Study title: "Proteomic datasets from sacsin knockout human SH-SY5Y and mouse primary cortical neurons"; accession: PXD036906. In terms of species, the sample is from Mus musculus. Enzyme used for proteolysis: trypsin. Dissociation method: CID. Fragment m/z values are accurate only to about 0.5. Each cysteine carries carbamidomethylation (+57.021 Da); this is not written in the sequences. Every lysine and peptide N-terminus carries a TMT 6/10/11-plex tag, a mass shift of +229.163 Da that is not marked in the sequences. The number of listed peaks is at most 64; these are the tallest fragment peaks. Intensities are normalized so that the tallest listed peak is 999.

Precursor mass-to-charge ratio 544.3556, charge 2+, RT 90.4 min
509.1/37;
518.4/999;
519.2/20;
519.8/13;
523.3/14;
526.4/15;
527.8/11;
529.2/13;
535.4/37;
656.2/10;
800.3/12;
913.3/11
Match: SLLLSGLR
Posterior probability: 90%
PTMs: only the fixed ones
Chemical formula: C46[13C]4H91N12[15N]O13
Intensity explained: 3%
Backbone bonds with an ion: 0 of 7
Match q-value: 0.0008
Protein match: Junctophilin-4 (Jph4, Q80WT0)
Location: 222-229
Precursor neutral mass: 1086.697 Da
Order not fixed by the main ion series: S1-R8
Explained peaks: [(535.4, "precursor-H2O²⁺")]